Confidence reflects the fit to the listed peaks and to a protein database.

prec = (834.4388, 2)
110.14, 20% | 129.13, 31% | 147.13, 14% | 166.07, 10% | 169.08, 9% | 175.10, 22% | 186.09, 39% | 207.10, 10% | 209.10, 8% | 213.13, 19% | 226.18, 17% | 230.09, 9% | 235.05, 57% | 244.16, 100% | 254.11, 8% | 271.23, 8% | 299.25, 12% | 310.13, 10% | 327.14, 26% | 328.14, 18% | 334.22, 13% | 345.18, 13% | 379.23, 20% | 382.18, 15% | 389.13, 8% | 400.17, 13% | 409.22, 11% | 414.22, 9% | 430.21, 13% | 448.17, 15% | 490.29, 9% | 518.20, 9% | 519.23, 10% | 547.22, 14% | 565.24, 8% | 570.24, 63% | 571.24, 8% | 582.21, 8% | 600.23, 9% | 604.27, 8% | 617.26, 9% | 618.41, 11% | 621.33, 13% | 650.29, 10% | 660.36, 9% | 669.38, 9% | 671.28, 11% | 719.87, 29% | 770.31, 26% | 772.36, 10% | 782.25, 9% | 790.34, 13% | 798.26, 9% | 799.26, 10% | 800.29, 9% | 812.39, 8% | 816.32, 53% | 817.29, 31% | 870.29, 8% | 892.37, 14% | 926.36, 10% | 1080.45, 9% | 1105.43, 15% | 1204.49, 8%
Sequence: ANITVNK(cam)NSVPNDPK (70%)
Neutral mass: 1666.863 Da
Ion assignments:
147.13 y1
244.16 y2
570.24 y5
669.38 y6
870.29 y8
799.26 y14²⁺
186.09 b2
299.25 b3
400.17 b4
798.26 b7
129.13 y1-H2O
226.18 y2-H2O
169.08 b2-NH3
382.18 b4-H2O
1080.45 b10-H2O
271.23 a3
571.24 y5 M+1

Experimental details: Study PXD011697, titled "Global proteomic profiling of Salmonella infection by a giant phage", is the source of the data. The sample comes from Salmonella phage SPN3US. Sample conditions: material: cells; medium: M9CA medium with glucose. The proteins had been digested by trypsin. Instrument used: Orbitrap Fusion Lumos. Fragments were measured at unit resolution, so match them within 0.5 m/z.